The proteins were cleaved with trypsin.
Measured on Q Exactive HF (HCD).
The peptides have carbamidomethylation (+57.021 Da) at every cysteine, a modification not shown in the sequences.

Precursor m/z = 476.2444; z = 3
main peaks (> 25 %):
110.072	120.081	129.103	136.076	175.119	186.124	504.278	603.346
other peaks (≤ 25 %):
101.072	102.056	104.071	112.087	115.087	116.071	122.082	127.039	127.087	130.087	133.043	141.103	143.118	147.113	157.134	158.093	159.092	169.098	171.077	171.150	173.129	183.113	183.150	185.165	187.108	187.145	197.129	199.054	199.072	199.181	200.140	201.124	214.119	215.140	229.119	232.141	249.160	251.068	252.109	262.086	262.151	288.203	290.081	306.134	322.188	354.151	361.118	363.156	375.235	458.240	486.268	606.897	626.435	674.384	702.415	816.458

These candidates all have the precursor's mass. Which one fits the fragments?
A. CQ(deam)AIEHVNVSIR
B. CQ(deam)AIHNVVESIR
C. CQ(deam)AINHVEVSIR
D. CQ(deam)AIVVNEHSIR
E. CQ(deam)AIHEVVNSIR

B, namely CQ(deam)AIHNVVESIR. Matched fragment ions of the b and y series: 5 for A, 11 for B, 8 for C, 5 for D and 7 for E.

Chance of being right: 0.99
Peak identities:
E immonium: 102.06
H immonium: 110.07
R-NH3 immonium: 112.09
a1: 133.04
y1-NH3: 158.09
y1: 175.12
a2: 262.09
y2: 288.20
b2: 290.08
b5++: 306.13
int AIH: 322.19
b6-H2O++: 354.15
b3: 361.12
b6++: 363.16
y3: 375.24
y4-H2O: 486.27
y4: 504.28
y5: 603.35
y6: 702.42
y7: 816.46